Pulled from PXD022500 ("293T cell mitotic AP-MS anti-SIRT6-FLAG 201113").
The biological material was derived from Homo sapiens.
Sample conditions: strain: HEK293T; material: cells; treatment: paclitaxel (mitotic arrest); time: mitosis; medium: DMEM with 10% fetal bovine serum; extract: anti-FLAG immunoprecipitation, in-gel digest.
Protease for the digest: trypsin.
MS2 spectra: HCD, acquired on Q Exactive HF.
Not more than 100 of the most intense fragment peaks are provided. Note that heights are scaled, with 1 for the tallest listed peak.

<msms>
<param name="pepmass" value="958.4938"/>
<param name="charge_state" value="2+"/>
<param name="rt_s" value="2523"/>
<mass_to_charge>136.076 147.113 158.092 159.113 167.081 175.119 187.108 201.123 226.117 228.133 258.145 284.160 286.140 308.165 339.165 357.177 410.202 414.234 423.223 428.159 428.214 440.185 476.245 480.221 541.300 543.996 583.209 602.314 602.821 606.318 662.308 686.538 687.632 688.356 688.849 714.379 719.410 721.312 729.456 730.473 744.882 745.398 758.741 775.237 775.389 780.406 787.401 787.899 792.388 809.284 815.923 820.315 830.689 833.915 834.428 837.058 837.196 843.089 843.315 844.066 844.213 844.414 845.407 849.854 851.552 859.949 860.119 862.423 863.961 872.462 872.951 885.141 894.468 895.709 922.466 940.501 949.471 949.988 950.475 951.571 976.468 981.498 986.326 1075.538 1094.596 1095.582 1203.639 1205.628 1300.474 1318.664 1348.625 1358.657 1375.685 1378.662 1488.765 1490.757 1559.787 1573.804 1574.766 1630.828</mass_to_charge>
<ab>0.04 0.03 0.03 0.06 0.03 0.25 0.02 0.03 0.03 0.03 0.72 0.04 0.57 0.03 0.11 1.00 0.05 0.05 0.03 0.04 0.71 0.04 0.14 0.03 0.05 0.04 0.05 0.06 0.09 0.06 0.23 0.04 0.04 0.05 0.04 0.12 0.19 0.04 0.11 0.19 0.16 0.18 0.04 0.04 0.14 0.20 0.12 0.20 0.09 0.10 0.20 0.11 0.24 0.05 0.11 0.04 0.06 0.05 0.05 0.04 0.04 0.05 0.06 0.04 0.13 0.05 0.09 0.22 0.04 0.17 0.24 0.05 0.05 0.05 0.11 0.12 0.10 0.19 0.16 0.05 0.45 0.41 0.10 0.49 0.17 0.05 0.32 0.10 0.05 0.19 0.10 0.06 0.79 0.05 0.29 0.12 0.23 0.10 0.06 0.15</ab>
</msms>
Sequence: [Carbamidomethyl]-DLAALGDKVNSLGETAER
Reliability: 0.65
Not ruled out: D[Carbamidomethyl]LAALGDKVNSLGETAER, probability 0.25
Protein's organism: Homo sapiens
Precursor neutral mass: 1914.973 Da
Assigned peaks for the leading candidate:
- 357.177: b3
- 1375.685: y13
- 258.145: a2
- 428.214: b4
- 286.140: b2
- 1075.538: y10
- 976.468: y9
- 1203.639: y11
- 1488.765: y14
- 175.119: y1
- 1559.787: y15
- 662.308: y6
- 862.423: y8
- 815.923: y16^2
- 780.406: y15^2
- 1318.664: y12
- 949.988: precursor-NH3^2
- 872.462: y17^2
- 744.882: y14^2
- 1630.828: y16
- 775.389: y7
- 476.245: y4
- 940.501: b9
- 339.165: b3-H2O
- 949.471: precursor-H2O^2
- 845.407: y8-NH3
- 602.314: y11^2
- 1358.657: y13-NH3
- 541.300: b5
- 688.356: y13^2
- 410.202: b4-H2O
- 844.414: y8-H2O
- 414.234: int(LGDK)
- 863.961: y17-NH3^2
- 480.221: y9-NH3^2
- 201.123: int(SL)
- 158.092: y1-NH3